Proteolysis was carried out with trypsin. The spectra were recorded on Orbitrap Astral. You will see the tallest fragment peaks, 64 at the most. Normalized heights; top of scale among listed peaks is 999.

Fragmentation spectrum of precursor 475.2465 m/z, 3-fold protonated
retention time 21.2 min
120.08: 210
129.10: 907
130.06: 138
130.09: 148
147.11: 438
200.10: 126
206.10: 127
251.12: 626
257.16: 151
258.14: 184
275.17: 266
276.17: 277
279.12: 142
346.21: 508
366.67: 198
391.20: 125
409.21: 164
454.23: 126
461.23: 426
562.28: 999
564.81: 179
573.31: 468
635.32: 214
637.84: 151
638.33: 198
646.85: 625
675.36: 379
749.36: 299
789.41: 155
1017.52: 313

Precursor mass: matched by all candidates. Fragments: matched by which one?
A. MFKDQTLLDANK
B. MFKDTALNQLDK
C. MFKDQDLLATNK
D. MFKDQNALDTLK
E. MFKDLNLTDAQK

E, namely MFKDLNLTDAQK. Series b and y, matched ions: 5 for A, 6 for B, 5 for C, 5 for D and 13 for E.

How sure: 0.99
Annotation: 120.08 -> F immonium; 129.10 -> y1-H2O; 130.09 -> y1-NH3; 147.11 -> y1; 200.10 -> int(AQ); 251.12 -> a2; 257.16 -> y2-H2O; 258.14 -> y2-NH3; 275.17 -> y2; 276.17 -> int(FK); 279.12 -> b2; 346.21 -> y3; 366.67 -> b6-NH3++; 391.20 -> int(FKD); 461.23 -> y4; 562.28 -> y5; 573.31 -> y10++; 635.32 -> b5; 637.84 -> y11-H2O++; 638.33 -> y11-NH3++; 646.85 -> y11++; 675.36 -> y6; 749.36 -> b6; 789.41 -> y7; 1017.52 -> y9